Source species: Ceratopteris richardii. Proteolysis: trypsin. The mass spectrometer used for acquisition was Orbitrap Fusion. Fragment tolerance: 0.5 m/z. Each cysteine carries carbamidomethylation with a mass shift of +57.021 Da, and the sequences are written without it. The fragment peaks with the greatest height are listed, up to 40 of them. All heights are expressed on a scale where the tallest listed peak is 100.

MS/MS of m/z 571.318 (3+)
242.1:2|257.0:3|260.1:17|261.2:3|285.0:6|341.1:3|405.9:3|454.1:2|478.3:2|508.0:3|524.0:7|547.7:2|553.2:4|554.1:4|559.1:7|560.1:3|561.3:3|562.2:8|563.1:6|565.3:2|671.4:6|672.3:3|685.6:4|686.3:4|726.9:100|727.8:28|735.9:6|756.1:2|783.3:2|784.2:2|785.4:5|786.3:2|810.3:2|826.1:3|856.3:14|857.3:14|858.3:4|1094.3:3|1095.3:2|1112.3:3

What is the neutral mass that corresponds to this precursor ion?
By the relation M = (m/z − 1.00728) × 3, M is 1710.932 Da.

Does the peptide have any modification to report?
No, none to report.

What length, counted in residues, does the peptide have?
Residues: 15.

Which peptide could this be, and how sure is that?
AAVEHYIQSIKPDLK
Estimated confidence: secure, 99%

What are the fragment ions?
y2 (260.1), y4-18 (454.1), b5 (508.0), b13^2 (726.9), y12^2 (735.9), y13^2 (785.4), b10 (1112.3)